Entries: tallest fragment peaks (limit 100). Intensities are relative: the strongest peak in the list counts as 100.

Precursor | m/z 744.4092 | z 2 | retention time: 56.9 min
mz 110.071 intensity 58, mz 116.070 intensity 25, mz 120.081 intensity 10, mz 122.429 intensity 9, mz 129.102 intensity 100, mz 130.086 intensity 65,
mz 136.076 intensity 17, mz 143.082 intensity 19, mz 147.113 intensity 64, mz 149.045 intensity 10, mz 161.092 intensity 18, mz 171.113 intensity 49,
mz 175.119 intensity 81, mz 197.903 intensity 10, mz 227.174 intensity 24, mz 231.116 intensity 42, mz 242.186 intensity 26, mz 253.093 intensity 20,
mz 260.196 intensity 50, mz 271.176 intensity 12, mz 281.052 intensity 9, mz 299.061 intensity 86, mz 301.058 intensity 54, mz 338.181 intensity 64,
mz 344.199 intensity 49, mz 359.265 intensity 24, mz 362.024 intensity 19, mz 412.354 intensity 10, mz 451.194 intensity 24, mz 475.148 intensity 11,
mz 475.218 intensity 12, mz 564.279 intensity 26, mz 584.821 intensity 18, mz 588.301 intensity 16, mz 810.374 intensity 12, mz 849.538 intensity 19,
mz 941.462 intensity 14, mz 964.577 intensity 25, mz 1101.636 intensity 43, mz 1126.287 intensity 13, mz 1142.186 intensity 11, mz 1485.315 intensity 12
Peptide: STPTHDIYTIVLK
Confidence in the match: secure, 99%
Mods: none
Molecular formula: C68H110N16O21
Precursor error: +0.5 ppm
Share of listed intensity explained: 44%
Protein: Heparinase II/III-like family protein (BG04_3375, A0A0B6AMV6)
Precursor neutral mass: 1486.804 Da
Residues whose order the peaks leave open: S1-T4, I7-I10
Peak identities:
y1-H2O+: 129.102
y1-NH3+: 130.086
y1+: 147.113
imm(H): 110.071
y2+: 260.196
y9+: 1101.636
int PTHDI: 564.279
y2-H2O+: 242.186
y8+: 964.577
y3+: 359.265
int PTHD: 451.194
y7+: 849.538
a2+: 161.092
imm(Y): 136.076

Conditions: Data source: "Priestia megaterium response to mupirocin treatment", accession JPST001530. The sample derives from Priestia megaterium NBRC 15308 = ATCC 14581. Sample conditions: strain: NBRC 15308 (ATCC 14581). The digestion used trypsin. Spectra from Q Exactive.